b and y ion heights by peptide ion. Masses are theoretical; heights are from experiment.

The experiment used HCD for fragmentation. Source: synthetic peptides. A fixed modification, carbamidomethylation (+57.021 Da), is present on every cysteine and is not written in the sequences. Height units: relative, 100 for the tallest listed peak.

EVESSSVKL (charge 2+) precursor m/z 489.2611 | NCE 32
m_z=132.102; i=14; annotation=y1
m_z=229.118; i=26; annotation=b2
m_z=260.197; i=100; annotation=y2
m_z=267.168; i=4; annotation=y5^2
m_z=358.161; i=4; annotation=b3
m_z=359.265; i=18; annotation=y3
m_z=445.193; i=3; annotation=b4
m_z=446.297; i=29; annotation=y4
m_z=533.329; i=38; annotation=y5
m_z=620.361; i=82; annotation=y6
m_z=749.404; i=78; annotation=y7
m_z=848.472; i=4; annotation=y8

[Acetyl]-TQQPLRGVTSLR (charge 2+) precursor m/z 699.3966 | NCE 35
m_z=175.119; i=100; annotation=y1
m_z=272.124; i=14; annotation=b2
m_z=288.203; i=8; annotation=y2
m_z=375.235; i=8; annotation=y3
m_z=394.741; i=2; annotation=y7^2
m_z=400.183; i=11; annotation=b3
m_z=412.225; i=1; annotation=b7^2
m_z=476.283; i=11; annotation=y4
m_z=497.235; i=3; annotation=b4
m_z=499.809; i=16; annotation=y9^2
m_z=512.283; i=1; annotation=b9^2
m_z=563.838; i=6; annotation=y10^2
m_z=575.351; i=3; annotation=y5
m_z=627.867; i=6; annotation=y11^2
m_z=632.373; i=36; annotation=y6
m_z=766.421; i=8; annotation=b6
m_z=823.442; i=4; annotation=b7
m_z=922.510; i=7; annotation=b8
m_z=998.611; i=2; annotation=y9
m_z=1023.558; i=6; annotation=b9
m_z=1110.590; i=15; annotation=b10
m_z=1223.674; i=13; annotation=b11

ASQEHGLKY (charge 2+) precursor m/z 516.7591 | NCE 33
m_z=159.076; i=35; annotation=b2
m_z=182.081; i=71; annotation=y1
m_z=287.135; i=6; annotation=b3
m_z=309.174; i=7; annotation=y5^2
m_z=310.176; i=66; annotation=y2
m_z=373.695; i=2; annotation=y6^2
m_z=416.178; i=10; annotation=b4
m_z=423.260; i=9; annotation=y3
m_z=426.222; i=17; annotation=b8^2
m_z=437.725; i=18; annotation=y7^2
m_z=480.282; i=37; annotation=y4
m_z=481.241; i=78; annotation=y8^2
m_z=553.237; i=26; annotation=b5
m_z=610.258; i=63; annotation=b6
m_z=617.341; i=59; annotation=y5
m_z=723.342; i=100; annotation=b7
m_z=746.383; i=39; annotation=y6
m_z=851.437; i=19; annotation=b8
m_z=874.442; i=26; annotation=y7
m_z=961.474; i=17; annotation=y8

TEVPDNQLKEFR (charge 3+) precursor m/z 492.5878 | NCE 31
m_z=175.119; i=5; annotation=y1
m_z=231.098; i=54; annotation=b2
m_z=322.187; i=13; annotation=y2
m_z=330.166; i=3; annotation=b3
m_z=451.230; i=6; annotation=y3
m_z=467.759; i=13; annotation=y7^2
m_z=525.272; i=10; annotation=y8^2
m_z=573.799; i=100; annotation=y9^2
m_z=579.325; i=9; annotation=y4
m_z=623.333; i=24; annotation=y10^2
m_z=692.409; i=7; annotation=y5
m_z=820.468; i=3; annotation=y6
m_z=934.510; i=5; annotation=y7
m_z=1049.537; i=6; annotation=y8
m_z=1146.590; i=3; annotation=y9

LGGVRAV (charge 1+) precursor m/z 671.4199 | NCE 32
m_z=171.113; i=7; annotation=b2
m_z=189.123; i=2; annotation=y2
m_z=228.134; i=29; annotation=b3
m_z=327.203; i=25; annotation=b4
m_z=345.224; i=12; annotation=y3
m_z=444.293; i=4; annotation=y4
m_z=483.304; i=100; annotation=b5
m_z=501.314; i=14; annotation=y5
m_z=554.341; i=26; annotation=b6
m_z=558.336; i=4; annotation=y6

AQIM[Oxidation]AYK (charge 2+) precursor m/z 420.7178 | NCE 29
m_z=147.113; i=22; annotation=y1
m_z=200.103; i=84; annotation=b2
m_z=310.176; i=19; annotation=y2
m_z=313.187; i=6; annotation=b3
m_z=321.170; i=2; annotation=y5^2
m_z=381.213; i=30; annotation=y3
m_z=385.199; i=2; annotation=y6^2
m_z=460.222; i=2; annotation=b4
m_z=528.249; i=41; annotation=y4
m_z=641.333; i=100; annotation=y5
m_z=769.391; i=10; annotation=y6

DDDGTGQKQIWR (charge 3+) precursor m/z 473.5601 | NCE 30
m_z=175.119; i=12; annotation=y1
m_z=231.061; i=29; annotation=b2
m_z=346.088; i=7; annotation=b3
m_z=361.198; i=27; annotation=y2
m_z=365.722; i=7; annotation=y5^2
m_z=458.262; i=29; annotation=y7^2
m_z=474.282; i=27; annotation=y3
m_z=508.785; i=14; annotation=y8^2
m_z=537.296; i=70; annotation=y9^2
m_z=594.810; i=100; annotation=y10^2
m_z=602.341; i=31; annotation=y4
m_z=652.323; i=21; annotation=y11^2
m_z=730.436; i=15; annotation=y5
m_z=915.516; i=11; annotation=y7

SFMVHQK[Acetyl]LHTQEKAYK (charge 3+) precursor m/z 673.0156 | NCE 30
m_z=147.113; i=56; annotation=y1
m_z=235.108; i=90; annotation=b2
m_z=310.176; i=25; annotation=y2
m_z=366.148; i=52; annotation=b3
m_z=381.213; i=13; annotation=y3
m_z=465.217; i=8; annotation=b4
m_z=602.276; i=10; annotation=b5
m_z=638.351; i=15; annotation=y5
m_z=644.356; i=30; annotation=y10^2
m_z=708.386; i=32; annotation=y11^2
m_z=766.409; i=10; annotation=y6
m_z=776.915; i=100; annotation=y12^2
m_z=818.917; i=9; annotation=b13^2
m_z=826.449; i=52; annotation=y13^2
m_z=854.435; i=28; annotation=b14^2
m_z=867.457; i=14; annotation=y7
m_z=891.970; i=44; annotation=y14^2
m_z=935.967; i=13; annotation=b15^2
m_z=1013.524; i=11; annotation=b8

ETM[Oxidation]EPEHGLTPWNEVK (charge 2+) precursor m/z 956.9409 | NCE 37
m_z=147.113; i=48; annotation=y1
m_z=231.098; i=6; annotation=b2
m_z=246.181; i=50; annotation=y2
m_z=375.224; i=13; annotation=y3
m_z=378.133; i=17; annotation=b3
m_z=489.267; i=31; annotation=y4
m_z=507.176; i=4; annotation=b4
m_z=590.809; i=21; annotation=y10^2
m_z=675.346; i=7; annotation=y5
m_z=703.857; i=16; annotation=y12^2
m_z=772.399; i=100; annotation=y6
m_z=870.330; i=7; annotation=b7
m_z=873.446; i=31; annotation=y7
m_z=927.351; i=5; annotation=b8
m_z=1040.435; i=6; annotation=b9
m_z=1043.552; i=31; annotation=y9
m_z=1141.483; i=19; annotation=b10
m_z=1180.611; i=18; annotation=y10
m_z=1309.654; i=6; annotation=y11
m_z=1406.706; i=22; annotation=y12

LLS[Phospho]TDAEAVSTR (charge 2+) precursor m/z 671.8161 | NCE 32
m_z=175.119; i=21; annotation=y1
m_z=227.175; i=35; annotation=b2
m_z=276.167; i=7; annotation=y2
m_z=363.199; i=58; annotation=y3
m_z=367.196; i=2; annotation=y7^2
m_z=394.174; i=12; annotation=b3
m_z=462.267; i=40; annotation=y4
m_z=533.304; i=85; annotation=y5
m_z=610.248; i=4; annotation=b5
m_z=662.347; i=72; annotation=y6
m_z=733.384; i=100; annotation=y7
m_z=848.411; i=97; annotation=y8
m_z=949.458; i=59; annotation=y9
m_z=1116.457; i=44; annotation=y10